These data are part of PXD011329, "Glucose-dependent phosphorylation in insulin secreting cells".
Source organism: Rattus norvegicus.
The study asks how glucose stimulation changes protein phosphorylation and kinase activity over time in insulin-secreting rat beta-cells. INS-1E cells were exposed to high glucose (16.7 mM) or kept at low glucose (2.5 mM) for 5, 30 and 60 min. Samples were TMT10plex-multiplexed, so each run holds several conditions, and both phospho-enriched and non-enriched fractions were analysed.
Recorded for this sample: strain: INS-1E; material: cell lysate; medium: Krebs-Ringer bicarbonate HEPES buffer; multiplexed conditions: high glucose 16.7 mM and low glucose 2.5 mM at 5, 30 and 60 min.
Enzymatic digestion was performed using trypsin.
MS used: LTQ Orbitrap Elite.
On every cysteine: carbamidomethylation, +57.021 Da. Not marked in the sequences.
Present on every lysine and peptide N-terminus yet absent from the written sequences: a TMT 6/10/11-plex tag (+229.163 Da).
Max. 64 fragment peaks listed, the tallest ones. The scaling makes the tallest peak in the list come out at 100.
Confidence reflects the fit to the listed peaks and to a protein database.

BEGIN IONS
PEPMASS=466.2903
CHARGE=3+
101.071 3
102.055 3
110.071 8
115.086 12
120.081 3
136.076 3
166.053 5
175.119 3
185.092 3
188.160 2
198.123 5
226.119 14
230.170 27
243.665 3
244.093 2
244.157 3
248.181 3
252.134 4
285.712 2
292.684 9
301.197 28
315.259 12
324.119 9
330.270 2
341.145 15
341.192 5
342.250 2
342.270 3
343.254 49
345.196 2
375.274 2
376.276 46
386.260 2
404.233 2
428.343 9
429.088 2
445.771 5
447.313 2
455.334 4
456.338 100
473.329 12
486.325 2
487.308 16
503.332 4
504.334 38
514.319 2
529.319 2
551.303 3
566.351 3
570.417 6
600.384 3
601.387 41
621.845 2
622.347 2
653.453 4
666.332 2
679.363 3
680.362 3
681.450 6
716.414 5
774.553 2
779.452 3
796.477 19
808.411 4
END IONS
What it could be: {"LLPQDPQK": 0.99}
Modified residues: only the fixed ones; Chemical formula: C58[13C]8H111N13[15N]2O17; Cleavages seen: 6 of 7; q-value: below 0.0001; Taxon: Rattus norvegicus; Measured neutral mass: 1395.849 Da; Order not fixed by the main ion series: P3-Q4
Annotated peaks:
456.338	b2
343.254	b1
376.276	y1
601.387	y3
504.334	y2
301.197	y3^2+
230.170	cleaved tag
796.477	b5
487.308	y2-NH3
341.145	int(PQD)
226.119	int(PQ)
315.259	a1
428.343	a2
292.684	y3-NH3^2+
681.450	b4
198.123	int(PQ-CO)
716.414	y4
653.453	a4
779.452	b5-NH3
101.071	Q immonium
244.157	y2-NH3^2+
244.093	int(QD)
486.325	y2-H2O